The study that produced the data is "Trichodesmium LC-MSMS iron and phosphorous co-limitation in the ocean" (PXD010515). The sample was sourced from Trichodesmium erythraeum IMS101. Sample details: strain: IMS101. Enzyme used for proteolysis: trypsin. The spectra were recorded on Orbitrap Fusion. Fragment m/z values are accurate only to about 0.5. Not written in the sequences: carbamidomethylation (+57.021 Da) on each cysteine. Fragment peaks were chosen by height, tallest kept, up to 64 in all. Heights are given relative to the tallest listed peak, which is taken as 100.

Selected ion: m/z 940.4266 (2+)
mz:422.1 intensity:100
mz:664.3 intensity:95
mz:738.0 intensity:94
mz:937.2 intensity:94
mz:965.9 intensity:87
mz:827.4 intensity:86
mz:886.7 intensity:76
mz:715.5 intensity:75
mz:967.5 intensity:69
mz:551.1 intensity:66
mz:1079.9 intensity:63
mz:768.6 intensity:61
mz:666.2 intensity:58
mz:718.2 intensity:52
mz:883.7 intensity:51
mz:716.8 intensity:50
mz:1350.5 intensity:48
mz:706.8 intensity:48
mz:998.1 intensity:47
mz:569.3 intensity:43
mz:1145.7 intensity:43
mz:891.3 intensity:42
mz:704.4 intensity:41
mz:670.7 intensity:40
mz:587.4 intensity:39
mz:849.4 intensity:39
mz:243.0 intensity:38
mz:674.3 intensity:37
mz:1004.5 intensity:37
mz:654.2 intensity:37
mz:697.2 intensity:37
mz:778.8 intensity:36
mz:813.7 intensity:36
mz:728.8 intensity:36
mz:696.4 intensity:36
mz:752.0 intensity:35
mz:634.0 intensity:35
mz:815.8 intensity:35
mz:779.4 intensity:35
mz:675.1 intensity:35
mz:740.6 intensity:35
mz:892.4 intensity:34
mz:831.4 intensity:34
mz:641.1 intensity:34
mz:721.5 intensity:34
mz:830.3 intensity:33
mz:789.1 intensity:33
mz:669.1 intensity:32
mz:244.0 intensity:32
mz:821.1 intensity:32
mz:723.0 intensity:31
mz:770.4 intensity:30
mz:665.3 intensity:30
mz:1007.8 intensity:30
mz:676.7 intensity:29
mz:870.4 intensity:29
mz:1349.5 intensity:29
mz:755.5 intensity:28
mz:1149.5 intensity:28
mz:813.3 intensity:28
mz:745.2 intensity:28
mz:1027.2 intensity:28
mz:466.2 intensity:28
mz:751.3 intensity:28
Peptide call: SVQDTSNQENILESCR
Confidence: 90%
Modified residues: only the fixed ones | Theoretical neutral mass: 1878.8378 Da | Precursor mass error: +0.5 ppm | Matched intensity: 13% | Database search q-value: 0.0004 | Protein's organism: Trichodesmium erythraeum | Neutral mass: 1878.839 Da
Fragment assignments:
mz:422.1 intensity:100 ann:y3
mz:664.3 intensity:95 ann:y5
mz:738.0 intensity:94 ann:n/a
mz:937.2 intensity:94 ann:n/a
mz:965.9 intensity:87 ann:n/a
mz:827.4 intensity:86 ann:n/a
mz:886.7 intensity:76 ann:n/a
mz:715.5 intensity:75 ann:n/a
mz:967.5 intensity:69 ann:n/a
mz:551.1 intensity:66 ann:y4
mz:1079.9 intensity:63 ann:n/a
mz:768.6 intensity:61 ann:n/a
mz:666.2 intensity:58 ann:n/a
mz:718.2 intensity:52 ann:n/a
mz:883.7 intensity:51 ann:n/a
mz:716.8 intensity:50 ann:n/a
mz:1350.5 intensity:48 ann:n/a
mz:706.8 intensity:48 ann:n/a
mz:998.1 intensity:47 ann:n/a
mz:569.3 intensity:43 ann:n/a
mz:1145.7 intensity:43 ann:n/a
mz:891.3 intensity:42 ann:y7
mz:704.4 intensity:41 ann:n/a
mz:670.7 intensity:40 ann:n/a
mz:587.4 intensity:39 ann:n/a
mz:849.4 intensity:39 ann:n/a
mz:243.0 intensity:38 ann:n/a
mz:674.3 intensity:37 ann:n/a
mz:1004.5 intensity:37 ann:n/a
mz:654.2 intensity:37 ann:n/a
mz:697.2 intensity:37 ann:n/a
mz:778.8 intensity:36 ann:n/a
mz:813.7 intensity:36 ann:n/a
mz:728.8 intensity:36 ann:n/a
mz:696.4 intensity:36 ann:n/a
mz:752.0 intensity:35 ann:n/a
mz:634.0 intensity:35 ann:n/a
mz:815.8 intensity:35 ann:n/a
mz:779.4 intensity:35 ann:n/a
mz:675.1 intensity:35 ann:n/a
mz:740.6 intensity:35 ann:n/a
mz:892.4 intensity:34 ann:n/a
mz:831.4 intensity:34 ann:n/a
mz:641.1 intensity:34 ann:n/a
mz:721.5 intensity:34 ann:n/a
mz:830.3 intensity:33 ann:n/a
mz:789.1 intensity:33 ann:n/a
mz:669.1 intensity:32 ann:n/a
mz:244.0 intensity:32 ann:n/a
mz:821.1 intensity:32 ann:n/a
mz:723.0 intensity:31 ann:n/a
mz:770.4 intensity:30 ann:n/a
mz:665.3 intensity:30 ann:y5 iso1
mz:1007.8 intensity:30 ann:n/a
mz:676.7 intensity:29 ann:n/a
mz:870.4 intensity:29 ann:n/a
mz:1349.5 intensity:29 ann:y11
mz:755.5 intensity:28 ann:n/a
mz:1149.5 intensity:28 ann:n/a
mz:813.3 intensity:28 ann:n/a
mz:745.2 intensity:28 ann:n/a
mz:1027.2 intensity:28 ann:n/a
mz:466.2 intensity:28 ann:n/a
mz:751.3 intensity:28 ann:n/a